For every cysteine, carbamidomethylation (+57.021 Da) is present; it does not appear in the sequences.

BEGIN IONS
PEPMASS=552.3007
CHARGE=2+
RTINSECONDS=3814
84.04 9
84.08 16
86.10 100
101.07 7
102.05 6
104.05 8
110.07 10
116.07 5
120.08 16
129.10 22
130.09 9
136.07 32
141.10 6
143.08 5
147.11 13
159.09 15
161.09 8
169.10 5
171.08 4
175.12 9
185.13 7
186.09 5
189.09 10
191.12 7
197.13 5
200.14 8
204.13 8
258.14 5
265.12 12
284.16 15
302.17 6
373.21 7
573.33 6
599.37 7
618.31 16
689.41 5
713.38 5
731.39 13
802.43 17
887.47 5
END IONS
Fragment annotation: 147.11 -> y1 +K | 204.13 -> y2 +G | 618.31 -> y6 | 731.39 -> y7 +I | 802.43 -> y8 +A | 189.09 -> b2 +ST | 302.17 -> b3 +I | 373.21 -> b4 +A | 129.10 -> y1-H2O | 130.09 -> y1-NH3 | 713.38 -> y7-H2O | 171.08 -> b2-H2O | 284.16 -> b3-H2O | 161.09 -> a2 | 185.13 -> internal IA | 84.04 -> imm. E-H2O | 84.08 -> imm. K-NH3 | 86.10 -> imm. L/I | 102.05 -> imm. E
Candidate peptides:
1. STIAIGDELGK (prob. 99%)
Error: -0.1 ppm | Backbone bonds with an ion: 6 of 10 | Protein: Methylosome protein WDR77 (wdr77, A0A671TSP8) | Measured neutral mass: 1102.587 Da | Order not fixed by the main ion series: S1-T2, G6-L9

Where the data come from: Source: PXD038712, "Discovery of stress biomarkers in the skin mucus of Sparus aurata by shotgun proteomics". The sample was taken from Sparus aurata. Sample details: material: skin mucus; treatment: hypoxia. Proteins were digested with trypsin. Tandem mass spectra were obtained on Q Exactive.